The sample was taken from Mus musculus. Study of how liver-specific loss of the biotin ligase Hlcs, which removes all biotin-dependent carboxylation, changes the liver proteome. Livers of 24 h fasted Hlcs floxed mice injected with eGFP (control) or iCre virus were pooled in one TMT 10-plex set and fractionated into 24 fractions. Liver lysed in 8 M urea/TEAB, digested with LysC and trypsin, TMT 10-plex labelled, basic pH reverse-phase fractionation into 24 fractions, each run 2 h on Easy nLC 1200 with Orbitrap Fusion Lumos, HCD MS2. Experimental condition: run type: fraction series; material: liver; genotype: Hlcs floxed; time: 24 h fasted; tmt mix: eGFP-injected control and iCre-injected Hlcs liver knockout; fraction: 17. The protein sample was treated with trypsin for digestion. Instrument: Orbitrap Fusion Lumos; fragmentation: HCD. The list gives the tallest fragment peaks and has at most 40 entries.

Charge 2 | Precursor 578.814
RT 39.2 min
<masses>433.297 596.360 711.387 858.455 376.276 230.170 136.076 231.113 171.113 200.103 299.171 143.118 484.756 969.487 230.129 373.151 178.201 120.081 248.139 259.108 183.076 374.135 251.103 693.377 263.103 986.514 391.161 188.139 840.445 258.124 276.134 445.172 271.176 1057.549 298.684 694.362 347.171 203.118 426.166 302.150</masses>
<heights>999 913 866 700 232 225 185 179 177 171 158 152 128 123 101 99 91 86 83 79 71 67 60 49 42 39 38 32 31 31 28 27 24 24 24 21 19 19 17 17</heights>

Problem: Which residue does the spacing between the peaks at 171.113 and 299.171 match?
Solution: The distance between the peaks is 128.058, which fits the residue mass of glutamine (Q), 128.059.

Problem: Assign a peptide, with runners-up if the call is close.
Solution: VAQFDYGK[+229.1629]
Certainty: confident
Competing matches: n/a

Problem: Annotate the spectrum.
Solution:
433.297,y2
596.360,y3
711.387,y4
858.455,y5
376.276,y1
230.170,whole tag
136.076,Y immonium
171.113,b2
200.103,AQ internal
299.171,b3
143.118,a2
484.756,y6-18(2+)
969.487,y6-17
120.081,F immonium
248.139,QF-28 internal
693.377,y4-18
263.103,FD internal
986.514,y6
391.161,QFD internal
840.445,y5-18
276.134,QF internal
271.176,a3
1057.549,y7
694.362,y4-17
347.171,AQF internal
426.166,FDY internal

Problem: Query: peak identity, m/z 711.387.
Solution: Peak m/z 711.387 -> y4: the last 4 residues (DYGK), charge 1+.

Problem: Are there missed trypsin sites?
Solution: Zero missed sites.

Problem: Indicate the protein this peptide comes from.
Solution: ATPase family AAA domain-containing protein 3A (Atad3a, Q925I1), residues 505 to 512.